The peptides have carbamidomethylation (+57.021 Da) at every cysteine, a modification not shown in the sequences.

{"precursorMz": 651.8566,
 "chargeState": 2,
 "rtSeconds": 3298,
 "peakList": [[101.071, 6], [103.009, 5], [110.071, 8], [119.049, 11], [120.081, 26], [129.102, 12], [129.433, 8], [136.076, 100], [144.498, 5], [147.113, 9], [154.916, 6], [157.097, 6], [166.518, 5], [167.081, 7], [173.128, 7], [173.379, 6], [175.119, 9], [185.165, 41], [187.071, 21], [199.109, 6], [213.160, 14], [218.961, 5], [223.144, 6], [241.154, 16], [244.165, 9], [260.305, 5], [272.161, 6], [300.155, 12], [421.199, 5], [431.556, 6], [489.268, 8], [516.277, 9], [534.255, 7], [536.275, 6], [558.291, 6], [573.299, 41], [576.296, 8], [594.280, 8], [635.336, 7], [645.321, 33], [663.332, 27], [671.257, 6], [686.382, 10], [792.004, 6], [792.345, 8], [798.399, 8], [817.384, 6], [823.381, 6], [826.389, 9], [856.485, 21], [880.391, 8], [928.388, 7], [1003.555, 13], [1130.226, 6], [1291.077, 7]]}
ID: GEIFGLLGPSGAGK - 99%
Mods: none | Explained intensity: 27% | Backbone bonds with an ion: 7 of 13 | Protein's organism: Mycobacterium tuberculosis | Observed mass: 1301.699 Da | Order not shown by the fragments: G1-E2, G5-L6, P9-G13
Annotated peaks:
* 573.30 = y7
* 120.08 = imm F
* 187.07 = b2
* 856.49 = y10
* 1003.56 = y11
* 129.10 = y1-H2O
* 300.16 = b3
* 686.38 = y8
* 516.28 = y6
* 147.11 = y1
* 272.16 = a3

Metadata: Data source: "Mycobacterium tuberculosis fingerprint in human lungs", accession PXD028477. The study covers Homo sapiens and Mycobacterium tuberculosis H37Rv. Conditions of this sample: material: exhaled breath condensate; extract: total protein, trypsin digest. The protease here was trypsin. Acquisition instrument: Q Exactive HF-X.